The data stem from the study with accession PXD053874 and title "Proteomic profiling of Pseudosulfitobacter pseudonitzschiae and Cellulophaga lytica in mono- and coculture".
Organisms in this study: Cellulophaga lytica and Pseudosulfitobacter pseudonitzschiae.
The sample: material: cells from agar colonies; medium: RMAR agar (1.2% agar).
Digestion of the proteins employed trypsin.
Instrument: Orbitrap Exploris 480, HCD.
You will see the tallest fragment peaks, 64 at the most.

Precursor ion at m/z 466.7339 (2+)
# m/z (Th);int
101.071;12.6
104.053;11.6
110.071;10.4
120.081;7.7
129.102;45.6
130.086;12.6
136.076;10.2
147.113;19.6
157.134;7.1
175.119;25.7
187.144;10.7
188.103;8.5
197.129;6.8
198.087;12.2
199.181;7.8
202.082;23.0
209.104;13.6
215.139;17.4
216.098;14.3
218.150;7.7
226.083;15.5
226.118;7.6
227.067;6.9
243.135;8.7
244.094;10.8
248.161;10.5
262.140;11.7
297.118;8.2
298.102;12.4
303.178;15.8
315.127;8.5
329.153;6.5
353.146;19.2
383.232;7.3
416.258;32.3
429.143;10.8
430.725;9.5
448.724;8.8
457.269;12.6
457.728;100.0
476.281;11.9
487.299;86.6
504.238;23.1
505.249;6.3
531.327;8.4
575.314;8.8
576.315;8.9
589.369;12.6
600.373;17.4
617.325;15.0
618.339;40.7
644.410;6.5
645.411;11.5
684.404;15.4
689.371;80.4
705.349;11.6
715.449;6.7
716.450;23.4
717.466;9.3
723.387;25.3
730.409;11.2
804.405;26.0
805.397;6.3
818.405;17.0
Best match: QDAMALQR (prob. 99%)
Formula: C37H65N13O13S
Theoretical neutral mass: 931.4546 Da
Precursor mass error: -1.4 ppm
Share of listed intensity explained: 47%
Protein match: Chaperone protein DnaK (dnaK, F0RAD4)
Position in protein: 248-255
Taxon: Cellulophaga lytica
Precursor neutral mass: 931.453 Da
Residues whose order the peaks leave open: none
Annotation: 101.071 a1, 104.053 imm(M), 175.119 y1, 216.098 a2, 226.083 b2-H2O, 227.067 b2-NH3, 244.094 b2, 297.118 b3-H2O, 298.102 b3-NH3, 303.178 y2, 315.127 b3, 416.258 y3, 429.143 b4-NH3, 457.728 precursor-H2O++, 487.299 y4, 618.339 y5, 689.371 y6, 804.405 y7